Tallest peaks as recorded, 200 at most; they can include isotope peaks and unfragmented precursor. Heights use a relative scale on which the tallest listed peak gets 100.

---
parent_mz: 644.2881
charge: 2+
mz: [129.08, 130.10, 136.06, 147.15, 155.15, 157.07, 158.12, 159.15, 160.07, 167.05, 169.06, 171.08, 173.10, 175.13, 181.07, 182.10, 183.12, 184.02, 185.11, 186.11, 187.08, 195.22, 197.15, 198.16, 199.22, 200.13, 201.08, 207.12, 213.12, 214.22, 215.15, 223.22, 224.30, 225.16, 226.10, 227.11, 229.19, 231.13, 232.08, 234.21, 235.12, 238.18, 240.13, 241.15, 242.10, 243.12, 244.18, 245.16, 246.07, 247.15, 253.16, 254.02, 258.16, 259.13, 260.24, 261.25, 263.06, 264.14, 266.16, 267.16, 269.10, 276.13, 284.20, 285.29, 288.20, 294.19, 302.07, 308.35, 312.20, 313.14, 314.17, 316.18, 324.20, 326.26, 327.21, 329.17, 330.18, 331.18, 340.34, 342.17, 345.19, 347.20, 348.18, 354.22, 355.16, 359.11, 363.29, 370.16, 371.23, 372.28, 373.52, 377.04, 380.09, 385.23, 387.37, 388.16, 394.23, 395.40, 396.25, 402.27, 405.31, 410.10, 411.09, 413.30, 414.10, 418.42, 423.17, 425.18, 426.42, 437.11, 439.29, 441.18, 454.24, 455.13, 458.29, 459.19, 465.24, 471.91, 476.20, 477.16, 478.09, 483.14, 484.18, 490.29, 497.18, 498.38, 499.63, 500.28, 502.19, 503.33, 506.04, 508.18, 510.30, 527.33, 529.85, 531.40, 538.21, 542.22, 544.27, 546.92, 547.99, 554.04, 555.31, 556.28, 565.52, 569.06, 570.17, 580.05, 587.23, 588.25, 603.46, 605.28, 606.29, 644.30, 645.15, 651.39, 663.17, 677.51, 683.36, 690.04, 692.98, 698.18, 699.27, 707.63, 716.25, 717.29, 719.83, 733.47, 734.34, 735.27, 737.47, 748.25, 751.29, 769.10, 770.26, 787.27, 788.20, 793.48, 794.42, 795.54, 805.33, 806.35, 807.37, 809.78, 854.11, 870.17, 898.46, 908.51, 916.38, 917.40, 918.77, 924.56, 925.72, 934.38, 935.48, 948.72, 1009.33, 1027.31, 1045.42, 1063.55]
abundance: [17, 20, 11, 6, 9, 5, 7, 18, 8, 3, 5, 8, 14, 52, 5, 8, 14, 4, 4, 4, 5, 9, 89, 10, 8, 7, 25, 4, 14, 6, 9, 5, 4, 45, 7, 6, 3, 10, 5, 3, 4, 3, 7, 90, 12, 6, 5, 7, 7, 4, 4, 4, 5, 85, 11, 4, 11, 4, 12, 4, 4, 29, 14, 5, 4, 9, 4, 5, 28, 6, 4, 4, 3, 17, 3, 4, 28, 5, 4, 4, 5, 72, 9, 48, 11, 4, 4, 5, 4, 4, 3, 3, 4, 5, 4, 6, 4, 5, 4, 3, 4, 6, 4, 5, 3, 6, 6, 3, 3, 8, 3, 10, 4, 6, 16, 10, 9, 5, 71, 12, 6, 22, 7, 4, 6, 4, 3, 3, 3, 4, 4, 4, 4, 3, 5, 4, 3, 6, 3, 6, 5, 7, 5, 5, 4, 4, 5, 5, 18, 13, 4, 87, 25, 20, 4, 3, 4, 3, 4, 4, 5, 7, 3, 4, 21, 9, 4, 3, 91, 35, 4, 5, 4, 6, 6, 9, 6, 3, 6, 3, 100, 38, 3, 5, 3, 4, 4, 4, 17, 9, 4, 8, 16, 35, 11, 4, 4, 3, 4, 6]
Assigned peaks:
  175.13 y(1) +R
  276.13 y(2) +T
  347.20 y(3) +A
  476.20 y(4) +E
  605.28 y(5) +E
  734.34 y(6) +E
  805.33 y(7) +A
  934.38 y(8) +E
  225.16 b(2) +(-17.03)-QL
  354.22 b(3) +E
  483.14 b(4) +E
  683.36 b(6) +AE
  259.13 y(2)-NH3
  330.18 y(3)-NH3
  587.23 y(5)-H2O
  916.38 y(8)-H2O
  1045.42 y(9)-H2O
  207.12 b(2)-H2O
  465.24 b(4)-H2O
  197.15 a(2)
  355.16 b(3) M+1
  477.16 y(4) M+1
  484.18 b(4) M+1
  606.29 y(5) M+1
  735.27 y(6) M+1
  806.35 y(7) M+1
  935.48 y(8) M+1
Sequence: (-17.03)-QLEEAEEEATR 99%
PTMs: ammonia loss on the N-terminus; Calculated monoisotopic mass: 1286.5626 Da; Order not fixed by the main ion series: Q1-L2

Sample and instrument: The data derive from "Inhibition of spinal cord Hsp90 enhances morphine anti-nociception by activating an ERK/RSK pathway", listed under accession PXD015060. Sample: Mus musculus. Sample conditions: material: spinal cord lysate; extract: SDS-PAGE gel slice, in-gel trypsin digest. Mass spectrometer: Orbitrap Fusion Lumos. Fragment masses are of low resolution, good to about 0.5 m/z.